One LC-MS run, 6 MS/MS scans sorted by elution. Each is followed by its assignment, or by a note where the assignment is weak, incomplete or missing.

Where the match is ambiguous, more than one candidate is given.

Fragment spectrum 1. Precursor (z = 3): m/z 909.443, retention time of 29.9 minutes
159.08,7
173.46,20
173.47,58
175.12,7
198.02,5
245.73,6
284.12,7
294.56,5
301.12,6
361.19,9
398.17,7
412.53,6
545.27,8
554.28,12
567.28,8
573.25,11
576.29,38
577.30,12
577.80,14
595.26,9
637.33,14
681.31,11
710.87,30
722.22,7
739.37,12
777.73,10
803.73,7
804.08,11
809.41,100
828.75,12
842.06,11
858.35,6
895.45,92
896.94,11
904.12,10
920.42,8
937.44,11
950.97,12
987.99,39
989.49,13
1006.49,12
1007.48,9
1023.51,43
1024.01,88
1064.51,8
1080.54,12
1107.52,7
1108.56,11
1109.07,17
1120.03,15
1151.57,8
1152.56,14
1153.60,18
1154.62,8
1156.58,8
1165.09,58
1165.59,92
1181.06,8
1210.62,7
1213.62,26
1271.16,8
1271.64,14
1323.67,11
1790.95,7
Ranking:
1. GEGGPP[Oxidation]GIAGQPGGTGPP[Oxidation]GP[Oxidation]P[Oxidation]GPQGVKGER | unlikely
2. GEGGPP[Oxidation]GIAGQPGGTGPP[Oxidation]GPP[Oxidation]GP[Oxidation]QGVKGER | unlikely
Positional isomers that this scan does not fully resolve.
Fragment matches (top candidate):
159.08 a2
175.12 y1
284.12 int. P[Oxidation]GP[Oxidation]
301.12 b4
361.19 y3
398.17 b5
577.30 y11^2
577.80 y11^2 iso1
681.31 b8
710.87 y14^2
739.37 y15^2
809.41 y17-18^2
895.45 y19^2
920.42 b11-17
937.44 b11
950.97 y20-17^2
987.99 y21^2
1023.51 y22^2
1024.01 y22^2 iso1
1108.56 y24^2
1109.07 y24^2 iso1
1153.60 y11
1156.58 y25-17^2
1165.09 y25^2
1165.59 y25^2 iso1
1210.62 y12
1213.62 y26^2
1323.67 y13

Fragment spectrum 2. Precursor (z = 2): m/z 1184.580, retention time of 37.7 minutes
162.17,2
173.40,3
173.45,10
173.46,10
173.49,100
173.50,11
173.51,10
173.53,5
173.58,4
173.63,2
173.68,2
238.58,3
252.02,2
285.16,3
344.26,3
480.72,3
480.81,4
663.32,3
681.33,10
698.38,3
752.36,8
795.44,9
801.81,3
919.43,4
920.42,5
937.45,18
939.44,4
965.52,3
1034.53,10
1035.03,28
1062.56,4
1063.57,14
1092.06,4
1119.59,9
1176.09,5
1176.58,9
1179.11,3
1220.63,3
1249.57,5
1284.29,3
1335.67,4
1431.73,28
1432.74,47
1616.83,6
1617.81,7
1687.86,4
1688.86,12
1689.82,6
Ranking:
1. GEGGPP[Oxidation]GIAGQPGGTGPP[Oxidation]GPP[Oxidation]GPQGVK | unlikely
Fragment matches:
285.16 int. QGV
663.32 b8-18
681.33 b8
698.38 y7
752.36 b9
795.44 y8
919.43 b11-18
920.42 b11-17
937.45 b11
965.52 y10
1034.53 y23^2
1062.56 y11
1119.59 y12
1176.09 precursor-17^2
1220.63 y13
1249.57 b15
1431.73 y16
1432.74 y16 iso1
1616.83 y18
1687.86 y19

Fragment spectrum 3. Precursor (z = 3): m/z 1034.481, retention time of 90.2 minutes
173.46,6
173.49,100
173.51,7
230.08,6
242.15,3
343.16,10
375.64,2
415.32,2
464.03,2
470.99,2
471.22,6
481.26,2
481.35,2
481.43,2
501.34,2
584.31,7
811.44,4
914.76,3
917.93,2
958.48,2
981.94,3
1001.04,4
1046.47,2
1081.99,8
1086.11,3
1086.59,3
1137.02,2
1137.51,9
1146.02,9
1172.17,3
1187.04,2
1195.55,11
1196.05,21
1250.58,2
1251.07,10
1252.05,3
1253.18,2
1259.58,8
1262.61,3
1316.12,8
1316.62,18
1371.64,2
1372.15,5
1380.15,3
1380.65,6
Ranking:
1. NDLQLQVQAEQDN[Deamidated]LNDAEERC[Carboxymethyl]DQLIK | possible
2. NDLQLQVQAEQDNLN[Deamidated]DAEERC[Carboxymethyl]DQLIK | unlikely
3. NDLQLQVQAEQ[Deamidated]DNLNDAEERC[Carboxymethyl]DQLIK | unlikely
Positional isomers that this scan does not fully resolve.
Fragment matches (top candidate):
230.08 b2
343.16 b3
471.22 b4
501.34 y4
584.31 b5
811.44 b7
917.93 y15^2
981.94 y16^2
1046.47 y17^2
1081.99 y18^2
1137.02 y19-18^2
1137.51 y19-17^2
1146.02 y19^2
1187.04 y20-17^2
1195.55 y20^2
1196.05 y20^2 iso1
1250.58 y21-18^2
1251.07 y21-17^2
1259.58 y21^2
1262.61 y10
1316.12 y22^2
1316.62 y22^2 iso1
1371.64 y23-17^2
1372.15 y23-17^2 iso1
1380.15 y23^2
1380.65 y23^2 iso1

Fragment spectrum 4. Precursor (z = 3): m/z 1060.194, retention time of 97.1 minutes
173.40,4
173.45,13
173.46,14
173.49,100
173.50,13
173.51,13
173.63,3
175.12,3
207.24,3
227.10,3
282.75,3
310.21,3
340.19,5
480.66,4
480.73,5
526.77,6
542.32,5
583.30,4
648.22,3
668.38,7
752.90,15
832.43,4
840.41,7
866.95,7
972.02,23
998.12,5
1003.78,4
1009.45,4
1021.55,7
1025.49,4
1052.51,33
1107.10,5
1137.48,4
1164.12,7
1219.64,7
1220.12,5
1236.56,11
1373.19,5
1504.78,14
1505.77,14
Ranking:
1. YASIC[Carboxymethyl]QQN[Deamidated]GIVPIVEPEILPDGDHDLKR | possible
Fragment matches:
175.12 y1
310.21 int. IVP
340.19 int. PEI
526.77 y9^2
583.30 y10^2
668.38 y5
752.90 y13^2
866.95 y15^2
972.02 y17^2
1021.55 y18^2
1052.51 y9
1137.48 b10
1164.12 y21^2
1219.64 y22-17^2
1236.56 b11
1504.78 y13

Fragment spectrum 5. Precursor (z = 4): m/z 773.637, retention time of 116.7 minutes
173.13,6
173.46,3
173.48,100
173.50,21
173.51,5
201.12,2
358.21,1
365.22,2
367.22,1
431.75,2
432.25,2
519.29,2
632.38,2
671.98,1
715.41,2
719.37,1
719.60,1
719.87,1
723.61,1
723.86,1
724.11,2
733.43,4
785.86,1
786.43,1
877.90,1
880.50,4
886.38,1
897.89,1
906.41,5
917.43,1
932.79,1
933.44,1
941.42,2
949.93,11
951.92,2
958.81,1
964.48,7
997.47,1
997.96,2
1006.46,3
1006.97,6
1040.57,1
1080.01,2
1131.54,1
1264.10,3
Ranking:
1. TVPPAVPGITFLSGGQSEEEASINLNAINK with a calcium ion in place of two protons (+37.947 Da) (unlocalised) | possible
Fragment matches:
173.13 a2
201.12 b2
723.61 y28^4
723.86 y28^4 iso1
724.11 y28^4 iso2
786.43 y7
877.90 y16^2
897.89 y17-17^2
906.41 y17^2
941.42 y18-17^2
949.93 y18^2
997.47 y19-18^2
997.96 y19-17^2
1006.46 y19^2
1006.97 y19^2 iso1
1040.57 y10-17
1080.01 y20^2
1264.10 y24^2

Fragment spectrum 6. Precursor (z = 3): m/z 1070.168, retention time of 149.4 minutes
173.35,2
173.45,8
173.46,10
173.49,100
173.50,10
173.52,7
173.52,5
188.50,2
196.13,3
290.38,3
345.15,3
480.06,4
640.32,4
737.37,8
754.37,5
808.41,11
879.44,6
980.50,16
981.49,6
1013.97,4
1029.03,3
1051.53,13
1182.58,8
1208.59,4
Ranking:
1. DIK[Carboxymethyl]EKLC[Carboxymethyl]YVALDFENEMATAASSSSLEK | unlikely
2. DIKEK[Carboxymethyl]LC[Carboxymethyl]YVALDFENEMATAASSSSLEK | unlikely
Positional isomers that this scan does not fully resolve.
Fragment matches (top candidate):
640.32 b10^2
737.37 y7
754.37 b12^2
808.41 y8
879.44 y9
980.50 y10
1013.97 b16^2
1051.53 y11
1182.58 y12
1208.59 b9

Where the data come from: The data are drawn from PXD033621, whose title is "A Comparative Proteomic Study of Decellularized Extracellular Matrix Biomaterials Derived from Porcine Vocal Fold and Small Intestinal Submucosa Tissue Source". The sample was prepared from Sus scrofa. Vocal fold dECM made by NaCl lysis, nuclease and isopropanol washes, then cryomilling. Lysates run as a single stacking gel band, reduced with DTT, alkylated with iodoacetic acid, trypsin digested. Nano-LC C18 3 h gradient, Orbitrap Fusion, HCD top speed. Conditions of this sample: material: vocal fold; treatment: native (not decellularized). The protease here was trypsin. Analysis was carried out on Orbitrap Fusion.